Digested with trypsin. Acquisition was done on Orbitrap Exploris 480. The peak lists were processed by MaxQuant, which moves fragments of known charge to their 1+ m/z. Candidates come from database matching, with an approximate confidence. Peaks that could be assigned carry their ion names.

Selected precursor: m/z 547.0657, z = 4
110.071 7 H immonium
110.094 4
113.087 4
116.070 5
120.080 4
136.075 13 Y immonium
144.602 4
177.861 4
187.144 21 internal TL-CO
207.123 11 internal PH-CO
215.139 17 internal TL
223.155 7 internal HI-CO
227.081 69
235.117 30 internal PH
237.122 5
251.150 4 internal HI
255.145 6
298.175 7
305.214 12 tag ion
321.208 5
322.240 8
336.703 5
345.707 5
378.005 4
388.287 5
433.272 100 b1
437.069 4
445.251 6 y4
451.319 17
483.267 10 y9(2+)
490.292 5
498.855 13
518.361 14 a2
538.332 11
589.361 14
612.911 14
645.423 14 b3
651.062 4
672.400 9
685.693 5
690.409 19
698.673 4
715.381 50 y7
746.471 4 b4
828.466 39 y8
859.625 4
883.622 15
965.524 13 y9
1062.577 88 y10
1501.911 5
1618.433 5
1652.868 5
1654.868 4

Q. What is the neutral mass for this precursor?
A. That works out to 2184.234 Da: (m/z − 1.00728) × 4.

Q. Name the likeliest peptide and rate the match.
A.
1. (tmtpro)-QIVTLTYPHIGNVGVNR 0.99

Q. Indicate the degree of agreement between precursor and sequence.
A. Calculation gives m/z 547.0658, hence an error of -0.1 ppm.

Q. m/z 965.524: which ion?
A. The signal at m/z 965.524 corresponds to y9, namely the last 9 residues (HIGNVGVNR), charge 1+.

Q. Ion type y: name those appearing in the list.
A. y4, y7, y8, y9 and y10.

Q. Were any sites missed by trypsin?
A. It has none.